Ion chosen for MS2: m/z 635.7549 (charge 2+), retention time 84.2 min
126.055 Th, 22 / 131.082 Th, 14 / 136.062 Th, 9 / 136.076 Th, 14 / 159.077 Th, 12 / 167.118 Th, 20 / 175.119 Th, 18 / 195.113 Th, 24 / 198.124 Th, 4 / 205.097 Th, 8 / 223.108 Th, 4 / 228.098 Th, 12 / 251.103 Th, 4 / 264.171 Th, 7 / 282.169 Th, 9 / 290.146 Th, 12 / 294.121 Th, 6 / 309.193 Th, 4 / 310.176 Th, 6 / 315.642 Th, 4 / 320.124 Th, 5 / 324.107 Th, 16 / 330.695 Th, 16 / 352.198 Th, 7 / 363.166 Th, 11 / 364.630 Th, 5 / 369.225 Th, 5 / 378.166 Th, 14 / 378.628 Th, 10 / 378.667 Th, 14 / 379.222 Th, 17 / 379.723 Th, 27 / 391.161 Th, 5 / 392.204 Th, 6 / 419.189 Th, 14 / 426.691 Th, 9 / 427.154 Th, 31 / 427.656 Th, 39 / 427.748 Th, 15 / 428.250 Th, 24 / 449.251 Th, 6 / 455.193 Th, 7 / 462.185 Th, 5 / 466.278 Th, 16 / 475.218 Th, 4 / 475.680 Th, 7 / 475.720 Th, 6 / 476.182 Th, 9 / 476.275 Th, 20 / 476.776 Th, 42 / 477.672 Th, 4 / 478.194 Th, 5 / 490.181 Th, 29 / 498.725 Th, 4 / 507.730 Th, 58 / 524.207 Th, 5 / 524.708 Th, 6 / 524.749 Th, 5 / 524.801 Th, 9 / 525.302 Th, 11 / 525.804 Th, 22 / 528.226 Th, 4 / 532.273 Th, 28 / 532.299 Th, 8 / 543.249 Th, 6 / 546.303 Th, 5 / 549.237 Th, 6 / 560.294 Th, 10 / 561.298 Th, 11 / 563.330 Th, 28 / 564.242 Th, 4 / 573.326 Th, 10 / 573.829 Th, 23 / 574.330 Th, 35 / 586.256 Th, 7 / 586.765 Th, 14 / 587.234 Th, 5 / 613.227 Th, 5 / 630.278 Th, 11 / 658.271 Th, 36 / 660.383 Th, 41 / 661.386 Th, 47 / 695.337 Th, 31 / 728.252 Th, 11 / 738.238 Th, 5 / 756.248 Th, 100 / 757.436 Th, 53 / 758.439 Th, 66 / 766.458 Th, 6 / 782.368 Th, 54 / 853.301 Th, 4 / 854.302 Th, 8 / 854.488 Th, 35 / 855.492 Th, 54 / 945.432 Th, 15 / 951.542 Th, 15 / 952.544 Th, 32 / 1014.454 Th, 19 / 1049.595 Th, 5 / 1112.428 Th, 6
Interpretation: SAS(ph)YSYLEDR
Confidence: 99%
Close rivals: none close
Modifications: phosphorylation on S3 | Formula: C51H76N13O23P | Error: +3.0 ppm | Explained intensity: 20% | Observed mass: 1269.495 Da
Labelled peaks: y_8-H3PO4^2 = 507.730, y_6 = 782.368, y_5 = 695.337, y_4 = 532.273, y_8-H3PO4 = 1014.454, y_1 = 175.119, y_7 = 945.432, a_2 = 131.082, imm. Y = 136.076, y_3 = 419.189, precursor-H3PO4^2 = 586.765, b_3-H3PO4 = 228.098, y_2 = 290.146, b_2 = 159.077, y_8 = 1112.428, y_9-H3PO4^2 = 543.249, b_4-H3PO4 = 391.161, b_5-H3PO4 = 478.194

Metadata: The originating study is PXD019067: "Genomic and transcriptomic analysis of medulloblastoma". Sample organism: Mus musculus. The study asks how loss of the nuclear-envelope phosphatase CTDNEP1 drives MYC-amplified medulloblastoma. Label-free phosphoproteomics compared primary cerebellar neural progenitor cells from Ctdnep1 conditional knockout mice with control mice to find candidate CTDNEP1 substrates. Sample conditions: material: cerebellar neural progenitor cells (primary culture); extract: phosphopeptides. Protease used: trypsin. The measurements were made on LTQ Orbitrap Elite.